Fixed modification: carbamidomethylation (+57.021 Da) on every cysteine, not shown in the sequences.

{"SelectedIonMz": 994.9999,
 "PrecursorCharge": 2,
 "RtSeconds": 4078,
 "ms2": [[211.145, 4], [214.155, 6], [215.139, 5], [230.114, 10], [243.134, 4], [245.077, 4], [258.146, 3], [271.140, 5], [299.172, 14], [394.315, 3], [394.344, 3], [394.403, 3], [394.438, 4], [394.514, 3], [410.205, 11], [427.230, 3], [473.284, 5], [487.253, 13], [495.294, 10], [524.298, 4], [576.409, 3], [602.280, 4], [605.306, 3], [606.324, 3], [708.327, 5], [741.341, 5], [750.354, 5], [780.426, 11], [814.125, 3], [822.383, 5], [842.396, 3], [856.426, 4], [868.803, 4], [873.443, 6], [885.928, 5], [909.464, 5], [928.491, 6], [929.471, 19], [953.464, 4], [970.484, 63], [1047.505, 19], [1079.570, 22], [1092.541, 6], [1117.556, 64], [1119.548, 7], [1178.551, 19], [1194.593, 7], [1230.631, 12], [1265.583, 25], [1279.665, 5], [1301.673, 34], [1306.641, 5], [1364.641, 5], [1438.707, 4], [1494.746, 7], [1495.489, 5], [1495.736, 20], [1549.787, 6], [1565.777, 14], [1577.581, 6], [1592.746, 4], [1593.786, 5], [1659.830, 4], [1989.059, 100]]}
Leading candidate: TQTDLEAIFPGLTDNPEK (confidence 90%)
Elemental formula: C87H137N21O32
Monoisotopic mass: 1987.9739 Da
Error: +5.7 ppm
Intensity explained: 32%
Cleavages seen: 8 of 17
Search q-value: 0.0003
Measured neutral mass: 1987.985 Da
Order not shown by the fragments: T1-Q2, T3-E6, G11-T13, N15-K18
Assignments: 230.114 b2; 258.146 y2-H2O; 487.253 y4; 602.280 y5; 741.341 b7-H2O; 873.443 y8; 953.464 y9-NH3; 970.484 y9; 1117.556 y10; 1230.631 y11; 1301.673 y12

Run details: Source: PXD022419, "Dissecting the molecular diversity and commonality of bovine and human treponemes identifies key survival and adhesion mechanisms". Recorded for this sample: organism: Treponema phagedenis; material: cell pellet. Digested with trypsin. Spectra from Q Exactive.